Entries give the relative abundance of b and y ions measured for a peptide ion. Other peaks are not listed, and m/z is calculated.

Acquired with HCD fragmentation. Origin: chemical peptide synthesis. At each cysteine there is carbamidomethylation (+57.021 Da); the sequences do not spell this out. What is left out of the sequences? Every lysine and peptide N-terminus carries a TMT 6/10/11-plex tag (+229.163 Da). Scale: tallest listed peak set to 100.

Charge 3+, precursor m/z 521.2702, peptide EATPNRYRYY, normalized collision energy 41
182.081 | 21.0 (y1); 345.145 | 8.0 (y2); 359.213 | 63.0 (b1); 430.250 | 93.0 (b2); 449.751 | 8.0 (b6 2+); 501.246 | 18.0 (y3); 516.257 | 9.0 (y7 2+); 531.298 | 100.0 (b3); 602.299 | 17.0 (y9 2+); 664.309 | 28.0 (y4);
742.393 | 6.0 (b5); 820.410 | 3.0 (y5)

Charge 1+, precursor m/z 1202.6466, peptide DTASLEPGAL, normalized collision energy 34
132.102 | 2.0 (y1); 345.197 | 14.0 (b1); 357.213 | 10.0 (y4); 446.245 | 16.0 (b2); 517.282 | 22.0 (b3); 604.314 | 52.0 (b4); 717.398 | 44.0 (b5); 846.441 | 100.0 (b6); 943.493 | 4.0 (b7); 1000.515 | 3.0 (b8);
1071.552 | 9.0 (b9)

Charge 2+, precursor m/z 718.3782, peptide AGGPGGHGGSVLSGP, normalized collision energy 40
116.071 | 14.9 (y1); 173.092 | 11.9 (y2); 260.124 | 4.5 (y3); 301.207 | 4.5 (b1); 358.229 | 4.5 (b2); 373.208 | 1.5 (y4); 382.206 | 50.7 (b7 2+); 410.717 | 47.8 (b8 2+); 415.250 | 10.4 (b3); 439.228 | 74.6 (b9 2+);
482.744 | 100.0 (b10 2+); 532.278 | 14.9 (b11 2+); 569.324 | 10.4 (b5); 588.820 | 4.5 (b12 2+); 626.346 | 47.8 (b6); 632.336 | 3.0 (b13 2+); 763.405 | 10.4 (b7); 820.426 | 4.5 (b8); 877.448 | 4.5 (b9); 964.480 | 7.5 (b10);
1063.548 | 3.0 (b11)

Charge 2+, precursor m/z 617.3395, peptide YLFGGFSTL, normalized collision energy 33
132.102 | 13.0 (y1); 233.150 | 38.0 (y2); 393.234 | 11.0 (b1); 506.318 | 20.0 (b2); 653.386 | 27.0 (b3); 710.407 | 22.0 (b4); 767.429 | 100.0 (b5); 914.497 | 59.0 (b6); 1001.529 | 23.0 (b7)

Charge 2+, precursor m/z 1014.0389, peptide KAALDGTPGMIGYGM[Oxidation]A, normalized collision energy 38
237.090 | 22.0 (y2); 294.112 | 22.0 (y3); 457.175 | 5.0 (y4); 514.197 | 5.0 (y5); 587.428 | 35.0 (b1); 606.871 | 4.0 (b8 2+); 627.281 | 4.0 (y6); 635.382 | 100.0 (b9 2+); 658.465 | 18.0 (b2); 700.902 | 31.0 (b10 2+);
729.502 | 21.0 (b3); 757.444 | 8.0 (b11 2+); 785.955 | 9.0 (b12 2+); 842.586 | 12.0 (b4); 867.487 | 1.0 (b13 2+); 895.997 | 1.0 (b14 2+); 912.395 | 3.0 (y9); 957.613 | 49.0 (b5); 1014.635 | 16.0 (b6); 1115.682 | 32.0 (b7);
1269.757 | 11.0 (b9); 1400.797 | 10.0 (b10); 1513.881 | 2.0 (b11); 1570.903 | 1.0 (b12)

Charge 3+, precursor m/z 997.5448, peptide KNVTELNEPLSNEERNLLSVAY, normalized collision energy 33
182.081 | 20.0 (y1); 253.118 | 28.0 (y2); 294.218 | 1.0 (b1 2+); 351.239 | 5.0 (b2 2+); 352.187 | 1.0 (y3); 400.773 | 8.0 (b3 2+); 451.297 | 12.0 (b4 2+); 515.818 | 60.0 (b5 2+); 572.361 | 40.0 (b6 2+); 587.428 | 5.0 (b1);
629.382 | 62.0 (b7 2+); 693.903 | 100.0 (b8 2+); 742.430 | 17.0 (b9 2+); 798.972 | 13.0 (b10 2+); 800.539 | 4.0 (b3); 842.488 | 7.0 (b11 2+); 899.509 | 2.0 (b12 2+); 901.587 | 3.0 (b4); 935.531 | 4.0 (y8); 964.030 | 3.0 (b13 2+);
1028.552 | 2.0 (b14 2+); 1030.630 | 10.0 (b5); 1064.573 | 5.0 (y9); 1143.714 | 6.0 (b6); 1193.616 | 2.0 (y10); 1220.166 | 10.0 (b17 2+); 1257.757 | 6.0 (b7); 1276.708 | 10.0 (b18 2+); 1307.659 | 6.0 (y11); 1320.224 | 13.0 (b19 2+);
1369.758 | 3.0 (b20 2+); 1386.799 | 10.0 (b8); 1394.691 | 8.0 (y12); 1405.277 | 2.0 (b21 2+); 1507.775 | 3.0 (y13); 1604.828 | 12.0 (y14)

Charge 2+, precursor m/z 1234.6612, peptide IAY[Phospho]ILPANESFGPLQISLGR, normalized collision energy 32
175.119 | 5.0 (y1); 232.140 | 7.0 (y2); 343.254 | 43.0 (b1); 345.224 | 4.0 (y3); 414.291 | 23.0 (b2); 432.257 | 16.0 (y4); 545.341 | 9.0 (y5); 657.321 | 36.0 (b3); 673.399 | 5.0 (y6); 770.405 | 49.0 (b4);
793.420 | 2.0 (y15 2+); 883.489 | 100.0 (b5); 940.557 | 13.0 (y9); 980.542 | 1.0 (b6); 1051.579 | 6.0 (b7); 1087.626 | 7.0 (y10); 1165.622 | 4.0 (b8); 1174.658 | 15.0 (y11); 1294.665 | 7.0 (b9); 1303.700 | 6.0 (y12);
1381.697 | 2.0 (b10); 1417.743 | 6.0 (y13); 1488.781 | 4.0 (y14); 1528.765 | 1.0 (b11); 1585.833 | 79.0 (y15); 1698.917 | 18.0 (y16); 1795.923 | 2.0 (b14); 1812.001 | 5.0 (y17); 1923.982 | 1.0 (b15)

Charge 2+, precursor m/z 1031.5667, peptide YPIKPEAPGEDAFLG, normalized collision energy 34
189.123 | 3.0 (y2); 336.192 | 2.0 (y3); 393.234 | 60.0 (b1); 490.286 | 3.0 (b2); 603.370 | 10.0 (b3); 629.384 | 34.0 (b7 2+); 677.910 | 2.0 (b8 2+); 706.421 | 4.0 (b9 2+); 770.942 | 16.0 (b10 2+); 805.373 | 15.0 (y8);
828.456 | 100.0 (b11 2+); 835.454 | 2.0 (y14 2+); 863.974 | 86.0 (b12 2+); 876.410 | 3.0 (y9); 937.509 | 72.0 (b13 2+); 960.628 | 26.0 (b4); 994.051 | 22.0 (b14 2+); 1102.505 | 8.0 (y11); 1186.724 | 9.0 (b6); 1257.761 | 15.0 (b7);
1459.763 | 3.0 (y12); 1669.900 | 5.0 (y14)

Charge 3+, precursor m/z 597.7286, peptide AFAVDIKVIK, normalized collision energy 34
301.207 | 8.0 (b1); 376.276 | 10.0 (y1); 448.276 | 4.0 (b2); 473.347 | 5.0 (y4 2+); 489.360 | 6.0 (y2); 519.313 | 4.0 (b3); 529.889 | 100.0 (y5 2+); 587.402 | 5.0 (y6 2+); 588.428 | 6.0 (y3); 602.379 | 10.0 (b7 2+);
618.381 | 3.0 (b4); 636.936 | 3.0 (y7 2+); 651.913 | 7.0 (b8 2+); 672.455 | 6.0 (y8 2+); 708.455 | 5.0 (b9 2+); 733.408 | 28.0 (b5); 745.989 | 8.0 (y9 2+)

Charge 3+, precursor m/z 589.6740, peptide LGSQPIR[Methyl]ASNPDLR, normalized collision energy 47
175.119 | 46.0 (y1); 288.203 | 100.0 (y2); 343.254 | 7.0 (b1); 400.276 | 9.0 (b2); 487.308 | 16.0 (b3); 500.283 | 3.0 (y4); 577.348 | 2.0 (b9 2+); 615.366 | 27.0 (b4); 634.370 | 9.0 (b10 2+); 701.358 | 4.0 (y6);
712.419 | 1.0 (b5); 740.409 | 3.0 (b12 2+); 772.395 | 5.0 (y7); 825.503 | 3.0 (b6)

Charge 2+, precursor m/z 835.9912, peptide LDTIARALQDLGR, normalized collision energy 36
175.119 | 44.0 (y1); 232.140 | 9.0 (y2); 343.254 | 46.0 (b1); 345.224 | 100.0 (y3); 450.279 | 4.0 (b6 2+); 458.281 | 38.0 (b2); 460.251 | 4.0 (y4); 542.340 | 1.0 (b8 2+); 559.329 | 14.0 (b3); 588.310 | 3.0 (y5);
606.369 | 1.0 (b9 2+); 607.354 | 23.0 (y11 2+); 663.883 | 26.0 (b10 2+); 664.868 | 2.0 (y12 2+); 672.413 | 16.0 (b4); 701.394 | 6.0 (y6); 720.425 | 4.0 (b11 2+); 743.450 | 9.0 (b5); 748.935 | 4.0 (b12 2+); 772.431 | 10.0 (y7)